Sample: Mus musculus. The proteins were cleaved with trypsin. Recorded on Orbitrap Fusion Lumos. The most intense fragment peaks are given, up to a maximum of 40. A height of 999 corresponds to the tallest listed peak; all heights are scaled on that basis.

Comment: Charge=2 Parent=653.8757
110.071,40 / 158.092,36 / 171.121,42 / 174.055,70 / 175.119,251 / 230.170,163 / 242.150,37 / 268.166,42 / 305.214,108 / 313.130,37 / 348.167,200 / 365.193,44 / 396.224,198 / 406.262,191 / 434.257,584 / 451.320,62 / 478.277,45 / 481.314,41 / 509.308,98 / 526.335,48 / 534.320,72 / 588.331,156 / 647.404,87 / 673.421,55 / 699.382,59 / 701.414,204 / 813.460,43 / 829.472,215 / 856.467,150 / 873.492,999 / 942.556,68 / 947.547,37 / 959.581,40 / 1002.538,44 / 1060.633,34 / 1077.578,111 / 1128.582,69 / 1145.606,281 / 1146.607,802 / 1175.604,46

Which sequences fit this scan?
(+304.21)-EPGLQIW(+3.99)R - probable

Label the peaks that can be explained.
158.092 is y1-17 | 175.119 is y1 | 242.150 is internal LQ | 268.166 is internal PGL | 305.214 is tag ion | 348.167 is y2-17 | 365.193 is y2 | 396.224 is internal PGLQ | 406.262 is a1 | 434.257 is b1 | 478.277 is y3 | 509.308 is internal PGLQI | 588.331 is b3 | 673.421 is a4 | 699.382 is internal PGLQIW(+3.99) | 701.414 is b4 | 829.472 is b5 | 856.467 is y7-17 | 873.492 is y7 | 942.556 is b6

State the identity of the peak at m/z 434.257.
The peak at m/z 434.257 comes from b1, that is, the first residue (E), charge 1+.